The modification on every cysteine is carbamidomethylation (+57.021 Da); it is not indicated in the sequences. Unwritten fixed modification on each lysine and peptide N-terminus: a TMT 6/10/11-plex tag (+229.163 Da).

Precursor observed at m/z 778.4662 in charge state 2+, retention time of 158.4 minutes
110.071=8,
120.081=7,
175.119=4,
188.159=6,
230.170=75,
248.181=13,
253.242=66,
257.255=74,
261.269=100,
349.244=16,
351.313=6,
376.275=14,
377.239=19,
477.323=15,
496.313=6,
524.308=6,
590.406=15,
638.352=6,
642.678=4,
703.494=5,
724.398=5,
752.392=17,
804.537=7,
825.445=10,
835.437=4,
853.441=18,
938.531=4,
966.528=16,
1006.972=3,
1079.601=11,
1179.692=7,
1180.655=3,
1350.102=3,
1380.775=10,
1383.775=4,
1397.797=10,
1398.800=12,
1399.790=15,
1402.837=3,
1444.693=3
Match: FFNNTLLTK
Confidence in the match: 99%
Modified residues: only the fixed ones
Formula: C68[13C]8H120N14[15N]2O18
Calculated monoisotopic mass: 1554.9176 Da
Neutral mass: 1554.918 Da
Order not shown by the fragments: none
Fragment annotation: Imm-F (120.081) | intact tag (230.170) | a1 (349.244) | y1 (376.275) | b1 (377.239) | y2 (477.323) | a2 (496.313) | b2 (524.308) | y3 (590.406) | b3 (638.352) | y4 (703.494) | a4 (724.398) | b4 (752.392) | y5 (804.537) | a5 (825.445) | b5-H2O (835.437) | b5 (853.441) | a6 (938.531) | b6 (966.528) | b7 (1079.601) | y8 (1179.692) | b8 (1180.655)

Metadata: Species of origin: Mytilus galloprovincialis. Sample conditions: run type: fraction series; material: gills; mixed conditions: control, solvent control (acetone) and TDCPP 10 µg/L at 7 and 28 days; extract: high pH reversed-phase peptide fraction; fraction: fraction 8. Digestion was done with trypsin. Tandem mass spectra were obtained on LTQ Orbitrap Elite.